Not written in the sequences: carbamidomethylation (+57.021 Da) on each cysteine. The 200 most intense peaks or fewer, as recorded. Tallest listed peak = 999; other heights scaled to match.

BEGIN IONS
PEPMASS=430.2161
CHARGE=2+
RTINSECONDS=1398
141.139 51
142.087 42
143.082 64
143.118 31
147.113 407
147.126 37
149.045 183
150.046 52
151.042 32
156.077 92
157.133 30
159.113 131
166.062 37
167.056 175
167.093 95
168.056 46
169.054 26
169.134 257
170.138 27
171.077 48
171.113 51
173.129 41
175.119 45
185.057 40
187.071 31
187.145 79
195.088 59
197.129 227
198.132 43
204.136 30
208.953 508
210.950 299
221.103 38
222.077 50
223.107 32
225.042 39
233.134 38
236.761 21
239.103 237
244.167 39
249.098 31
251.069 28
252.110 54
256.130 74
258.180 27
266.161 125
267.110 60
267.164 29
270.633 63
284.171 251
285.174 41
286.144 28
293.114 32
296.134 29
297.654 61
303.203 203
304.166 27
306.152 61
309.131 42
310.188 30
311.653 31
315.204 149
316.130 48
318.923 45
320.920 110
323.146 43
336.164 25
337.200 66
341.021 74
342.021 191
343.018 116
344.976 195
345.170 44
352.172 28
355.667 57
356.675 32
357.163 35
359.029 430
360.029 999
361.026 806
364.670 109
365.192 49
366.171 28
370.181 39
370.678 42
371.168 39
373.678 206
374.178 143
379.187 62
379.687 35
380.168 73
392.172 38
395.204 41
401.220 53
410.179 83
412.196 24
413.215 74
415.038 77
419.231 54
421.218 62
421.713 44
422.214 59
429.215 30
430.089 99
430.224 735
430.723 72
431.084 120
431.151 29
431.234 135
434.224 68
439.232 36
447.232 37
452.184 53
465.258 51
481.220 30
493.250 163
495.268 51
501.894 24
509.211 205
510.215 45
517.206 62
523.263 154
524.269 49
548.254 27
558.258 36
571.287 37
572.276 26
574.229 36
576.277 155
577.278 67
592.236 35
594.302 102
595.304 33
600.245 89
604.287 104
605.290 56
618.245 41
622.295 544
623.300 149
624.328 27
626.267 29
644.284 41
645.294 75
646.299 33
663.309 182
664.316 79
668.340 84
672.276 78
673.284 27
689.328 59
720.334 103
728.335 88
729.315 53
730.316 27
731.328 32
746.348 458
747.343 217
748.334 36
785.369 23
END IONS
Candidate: none found
Measured neutral mass: 858.418 Da

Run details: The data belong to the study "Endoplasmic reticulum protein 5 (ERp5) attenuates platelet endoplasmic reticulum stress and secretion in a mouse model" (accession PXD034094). Species sampled: Mus musculus. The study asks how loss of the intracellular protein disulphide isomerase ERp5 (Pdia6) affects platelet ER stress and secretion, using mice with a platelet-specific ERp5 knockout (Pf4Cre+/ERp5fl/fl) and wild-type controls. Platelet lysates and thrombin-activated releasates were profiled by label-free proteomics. Conditions of this sample: genotype: wild type; material: platelet releasate; treatment: thrombin 0.5 U/ml; time: 5 min; sex: male. Digestion of the proteins employed trypsin. How were the spectra acquired? On Q Exactive HF, using HCD.